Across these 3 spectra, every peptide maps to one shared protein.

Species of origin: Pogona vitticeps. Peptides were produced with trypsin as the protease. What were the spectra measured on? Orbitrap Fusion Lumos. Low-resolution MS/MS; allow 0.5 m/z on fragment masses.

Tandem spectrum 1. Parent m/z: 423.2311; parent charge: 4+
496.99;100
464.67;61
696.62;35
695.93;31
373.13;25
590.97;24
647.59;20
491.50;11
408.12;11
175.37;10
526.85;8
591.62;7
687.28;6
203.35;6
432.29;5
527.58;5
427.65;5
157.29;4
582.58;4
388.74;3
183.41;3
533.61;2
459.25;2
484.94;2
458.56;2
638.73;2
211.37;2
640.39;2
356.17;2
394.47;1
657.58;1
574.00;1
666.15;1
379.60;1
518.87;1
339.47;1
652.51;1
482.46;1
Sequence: TTPPLQAKGRGSSFSR, confident, 99%
Assigned peaks:
y1	175.37
y9²⁺	491.50
y10²⁺	526.85
y11²⁺	590.97
y12²⁺	647.59
y13²⁺	695.93
y13³⁺	464.67
y14³⁺	496.99
b2	203.35

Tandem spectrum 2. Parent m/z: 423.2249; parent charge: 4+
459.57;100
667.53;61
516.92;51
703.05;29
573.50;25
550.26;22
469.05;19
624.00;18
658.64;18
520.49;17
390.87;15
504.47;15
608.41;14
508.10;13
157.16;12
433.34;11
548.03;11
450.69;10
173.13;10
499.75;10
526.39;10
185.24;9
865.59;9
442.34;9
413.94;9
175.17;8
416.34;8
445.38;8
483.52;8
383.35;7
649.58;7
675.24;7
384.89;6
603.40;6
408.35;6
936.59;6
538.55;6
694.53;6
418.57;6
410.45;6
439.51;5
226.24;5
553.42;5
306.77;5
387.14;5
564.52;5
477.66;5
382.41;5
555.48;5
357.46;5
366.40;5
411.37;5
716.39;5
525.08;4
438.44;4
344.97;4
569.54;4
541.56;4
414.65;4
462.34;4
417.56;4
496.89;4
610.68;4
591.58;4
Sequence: LATASTIDHARHGSPR, confident, 99%
Assigned peaks:
y1	175.17
y5	553.42
y7²⁺	390.87
y8²⁺	459.57
y9²⁺	516.92
y10²⁺	573.50
y11²⁺	624.00
y12²⁺	667.53
y13²⁺	703.05
y13³⁺	469.05
y15³⁺	526.39
b2	185.24
b11²⁺	569.54
a2 or y1-H2O	157.16
y4 or y11³⁺	416.34

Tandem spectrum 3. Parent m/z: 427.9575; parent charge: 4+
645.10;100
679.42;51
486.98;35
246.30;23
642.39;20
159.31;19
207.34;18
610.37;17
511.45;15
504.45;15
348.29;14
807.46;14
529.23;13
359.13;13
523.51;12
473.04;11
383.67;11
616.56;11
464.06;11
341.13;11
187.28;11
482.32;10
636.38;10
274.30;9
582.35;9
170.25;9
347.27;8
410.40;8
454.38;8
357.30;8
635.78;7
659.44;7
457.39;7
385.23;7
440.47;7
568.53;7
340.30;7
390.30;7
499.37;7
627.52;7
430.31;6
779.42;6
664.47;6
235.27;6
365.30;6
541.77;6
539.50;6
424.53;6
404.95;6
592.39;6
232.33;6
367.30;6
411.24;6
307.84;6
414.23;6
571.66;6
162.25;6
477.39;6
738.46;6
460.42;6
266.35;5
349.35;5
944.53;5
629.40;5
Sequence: FSWGGETHKPAYGSGK, confident, 99%
Assigned peaks:
y4	348.29
y5	511.45
y6	582.35
y7	679.42
y7²⁺	340.30
y8	807.46
y9	944.53
y9²⁺	473.04
y10²⁺	523.51
y12²⁺	616.56
y13²⁺	645.10
b2	235.27
b6	664.47
y3-NH3	274.30

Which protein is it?
Myelin basic protein (MBP, A0ABM5GB13).

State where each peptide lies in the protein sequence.
LATASTIDHARHGSPR (149-164), TTPPLQAKGRGSSFSR (291-306), FSWGGETHKPAYGSGK (307-322).

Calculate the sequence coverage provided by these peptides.
Coverage 13% (48/368 residues).